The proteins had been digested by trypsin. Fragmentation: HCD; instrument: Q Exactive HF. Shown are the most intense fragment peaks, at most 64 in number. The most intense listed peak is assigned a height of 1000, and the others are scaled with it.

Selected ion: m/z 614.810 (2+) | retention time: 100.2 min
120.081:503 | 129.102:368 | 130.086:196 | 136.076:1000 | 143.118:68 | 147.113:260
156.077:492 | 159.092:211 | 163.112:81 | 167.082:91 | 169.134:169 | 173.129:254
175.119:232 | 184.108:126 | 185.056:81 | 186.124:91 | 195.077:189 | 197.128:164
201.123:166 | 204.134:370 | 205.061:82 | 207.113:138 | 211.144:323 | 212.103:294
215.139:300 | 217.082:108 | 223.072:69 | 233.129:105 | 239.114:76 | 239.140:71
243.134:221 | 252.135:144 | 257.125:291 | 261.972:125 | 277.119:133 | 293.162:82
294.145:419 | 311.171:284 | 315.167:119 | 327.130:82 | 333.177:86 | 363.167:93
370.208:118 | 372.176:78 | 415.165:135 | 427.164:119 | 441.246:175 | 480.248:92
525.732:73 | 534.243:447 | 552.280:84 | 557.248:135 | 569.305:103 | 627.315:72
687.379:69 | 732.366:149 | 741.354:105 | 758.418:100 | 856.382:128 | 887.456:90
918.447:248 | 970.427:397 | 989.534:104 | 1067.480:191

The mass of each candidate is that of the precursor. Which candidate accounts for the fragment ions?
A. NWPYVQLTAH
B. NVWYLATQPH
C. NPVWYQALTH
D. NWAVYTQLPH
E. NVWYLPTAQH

C. Tally of matched b and y ions: 3 for A, 1 for B, 9 for C, 1 for D and 1 for E.

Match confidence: firm
Labelled peaks: y1 = 156.077; y2 = 257.125; y3 = 370.208; y4 = 441.246; y5 = 569.305; y6 = 732.366; y7 = 918.447; b2 = 212.103; b3 = 311.171; y2-H2O = 239.114; y5-NH3 = 552.280; b2-NH3 = 195.077; b3-H2O = 293.162; b3-NH3 = 294.145; a2 = 184.108; internal YQA = 363.167; imm(Y) = 136.076; imm(W) = 159.092